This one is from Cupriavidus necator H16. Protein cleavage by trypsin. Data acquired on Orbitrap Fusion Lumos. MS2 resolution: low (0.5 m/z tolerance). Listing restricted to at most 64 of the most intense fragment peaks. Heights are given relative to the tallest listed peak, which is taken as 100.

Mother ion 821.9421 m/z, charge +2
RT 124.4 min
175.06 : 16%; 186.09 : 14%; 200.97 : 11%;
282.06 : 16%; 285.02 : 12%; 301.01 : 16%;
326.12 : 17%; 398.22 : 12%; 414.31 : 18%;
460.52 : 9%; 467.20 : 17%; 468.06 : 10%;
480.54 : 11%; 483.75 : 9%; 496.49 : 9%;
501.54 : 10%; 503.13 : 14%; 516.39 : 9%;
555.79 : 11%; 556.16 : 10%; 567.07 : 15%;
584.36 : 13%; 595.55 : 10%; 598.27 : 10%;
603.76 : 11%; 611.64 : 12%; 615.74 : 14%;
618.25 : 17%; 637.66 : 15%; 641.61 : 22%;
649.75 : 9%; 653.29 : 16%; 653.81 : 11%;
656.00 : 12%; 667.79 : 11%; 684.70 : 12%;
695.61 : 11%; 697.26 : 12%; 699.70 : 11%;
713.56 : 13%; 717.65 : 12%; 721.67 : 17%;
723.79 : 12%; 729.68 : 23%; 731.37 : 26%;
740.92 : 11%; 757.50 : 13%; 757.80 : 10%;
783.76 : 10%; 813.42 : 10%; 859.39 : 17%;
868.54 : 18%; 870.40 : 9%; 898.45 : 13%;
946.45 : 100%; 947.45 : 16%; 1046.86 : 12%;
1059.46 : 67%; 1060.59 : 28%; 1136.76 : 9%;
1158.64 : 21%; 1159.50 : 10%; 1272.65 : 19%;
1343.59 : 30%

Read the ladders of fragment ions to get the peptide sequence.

From precursor m/z 821.9421 and charge 2+, the neutral mass comes to 1641.870 Da.

y series, read from the C-terminus, starting from water plus a proton (19.018):
y1 175.06: +156.04 = R
y? 503.13: +328.07 = an unresolved gap
y? 618.25: +115.12 = D
y? 731.37: +113.12 = L/I
y? 859.39: +128.02 = K/Q
y? 946.45: +87.06 = S
y? 1059.46: +113.01 = L/I
y? 1158.64: +99.18 = V
y? 1272.65: +114.01 = N
y? 1343.59: +70.94 = A
From the end of the y ladder to the whole peptide (MH+): 299.29 = a gap that fits L/I + W (order open)

b ions, from the N-terminus, starting at a proton (1.007):
b2 200.97: +199.96 = a gap that fits A + E, or C + P, or L/I + S, or T + V (order open)
b? 584.36: +383.39 = an unresolved gap
b? 697.26: +112.90 = L/I

From b 200.97, y 1343.59 and the neutral mass: 99.32 = V

That gives <199.96>VANVLS(K/Q)LD<328.07>R; these steps do not settle the rest. Any L could be I.

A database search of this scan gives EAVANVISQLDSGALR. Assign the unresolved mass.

199.96: EA, 200.080 by calculation
328.07: SGAL, 328.175 by calculation
Peptide mass: 1641.869 Da (calculated).

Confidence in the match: high, 99%
Labelled peaks:
175.06	y(1)
200.97	b(2)
282.06	b(3)-H2O
398.22	y(4)-H2O
467.20	b(5)-H2O
503.13	y(5)
556.16	a(6)
584.36	b(6)
618.25	y(6)
697.26	b(7)
731.37	y(7)
757.50	y(15)++
859.39	y(8)
946.45	y(9)
947.45	y(9) isotope
1059.46	y(10)
1060.59	y(10) isotope
1158.64	y(11)
1159.50	y(11) isotope
1272.65	y(12)
1343.59	y(13)